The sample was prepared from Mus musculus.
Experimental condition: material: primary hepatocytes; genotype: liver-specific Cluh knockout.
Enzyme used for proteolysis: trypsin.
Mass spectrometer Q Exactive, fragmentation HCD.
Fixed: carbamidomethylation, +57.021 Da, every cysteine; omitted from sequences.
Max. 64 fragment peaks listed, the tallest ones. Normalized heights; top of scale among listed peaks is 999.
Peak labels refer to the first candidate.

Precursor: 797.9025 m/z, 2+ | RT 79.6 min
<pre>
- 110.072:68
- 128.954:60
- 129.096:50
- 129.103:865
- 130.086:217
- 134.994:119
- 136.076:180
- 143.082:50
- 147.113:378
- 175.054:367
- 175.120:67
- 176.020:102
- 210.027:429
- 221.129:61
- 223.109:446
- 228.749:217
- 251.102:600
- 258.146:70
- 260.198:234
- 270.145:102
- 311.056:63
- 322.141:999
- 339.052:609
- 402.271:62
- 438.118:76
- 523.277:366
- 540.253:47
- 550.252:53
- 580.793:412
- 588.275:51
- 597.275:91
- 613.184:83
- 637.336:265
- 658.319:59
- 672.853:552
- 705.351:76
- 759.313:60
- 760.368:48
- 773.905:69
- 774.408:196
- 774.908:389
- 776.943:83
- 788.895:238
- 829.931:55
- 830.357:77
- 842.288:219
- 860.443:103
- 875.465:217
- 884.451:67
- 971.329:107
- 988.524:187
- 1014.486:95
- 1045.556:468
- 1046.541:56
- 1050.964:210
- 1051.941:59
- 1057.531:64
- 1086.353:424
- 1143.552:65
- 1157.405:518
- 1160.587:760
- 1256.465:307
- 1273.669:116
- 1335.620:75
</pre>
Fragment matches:
ion	m/z
b3	322.141
y1-H2O	129.103
y11	1160.587
b2	251.102
y13++	672.853
y10	1045.556
a2	223.109
y11++	580.793
y1	147.113
y10++	523.277
y12++	637.336
precursor-H2O++	788.895
y2	260.198
y1-NH3	130.086
y9	988.524
imm(Y)	136.076
y12	1273.669
y8	860.443
b11++	597.275
b13	1335.620
internal KE	258.146
y11-NH3	1143.552
y4	402.271
b5	550.252
b11-H2O++	588.275
internal AA	143.082
Candidate: SYALN[+0.9840]GKEEAEAALK [almost certain, 99%]
Elemental formula: C69H111N17O26; Share of listed intensity explained: 57%; Cleavages seen: 9 of 14; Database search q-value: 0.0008; From protein: Regulator of microtubule dynamics protein 3 (Rmdn3, Q3UJU9); Residues: 300-314; Taxon: Mus musculus; Precursor neutral mass: 1593.790 Da